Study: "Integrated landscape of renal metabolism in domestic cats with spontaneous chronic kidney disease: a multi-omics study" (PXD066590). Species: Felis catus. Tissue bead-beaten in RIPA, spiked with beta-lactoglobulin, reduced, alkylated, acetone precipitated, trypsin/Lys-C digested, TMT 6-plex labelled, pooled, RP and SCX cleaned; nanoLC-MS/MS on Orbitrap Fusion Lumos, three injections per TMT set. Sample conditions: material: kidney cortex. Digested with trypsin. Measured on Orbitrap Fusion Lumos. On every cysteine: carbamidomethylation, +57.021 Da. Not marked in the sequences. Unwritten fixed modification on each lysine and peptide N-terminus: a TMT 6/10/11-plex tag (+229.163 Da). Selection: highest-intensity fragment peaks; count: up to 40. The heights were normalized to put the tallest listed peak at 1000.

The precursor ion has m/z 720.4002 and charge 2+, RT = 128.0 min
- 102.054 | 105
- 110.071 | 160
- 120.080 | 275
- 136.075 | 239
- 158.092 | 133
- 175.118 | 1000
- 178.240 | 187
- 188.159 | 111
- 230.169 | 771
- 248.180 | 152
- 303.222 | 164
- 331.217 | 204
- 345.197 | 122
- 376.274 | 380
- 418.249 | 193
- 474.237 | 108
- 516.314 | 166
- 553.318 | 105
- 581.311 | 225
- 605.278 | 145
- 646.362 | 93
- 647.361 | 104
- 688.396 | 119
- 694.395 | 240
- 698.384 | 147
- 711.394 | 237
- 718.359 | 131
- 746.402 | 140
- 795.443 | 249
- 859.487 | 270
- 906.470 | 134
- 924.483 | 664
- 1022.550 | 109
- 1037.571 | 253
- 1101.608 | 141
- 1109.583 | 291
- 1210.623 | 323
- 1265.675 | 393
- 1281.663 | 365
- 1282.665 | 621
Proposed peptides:
* TSYLTELIDR	99%
PTMs: only the fixed ones | Precursor mass error: -0.8 ppm | Explained intensity: 63% | Cleavages seen: 8 of 9 | Precursor neutral mass: 1438.786 Da | Order taken from the database: I8-D9
What each peak is:
immonium E	102.054
immonium Y	136.075
y1-NH3	158.092
y1	175.118
whole tag	230.169
a1	303.222
b1	331.217
b2	418.249
y4	516.314
a3	553.318
b3	581.311
b4	694.395
parent-H2O 2+	711.394
y6	746.402
b5	795.443
y7	859.487
b6-H2O	906.470
b6	924.483
y8	1022.550
b7	1037.571
y9	1109.583
b9	1265.675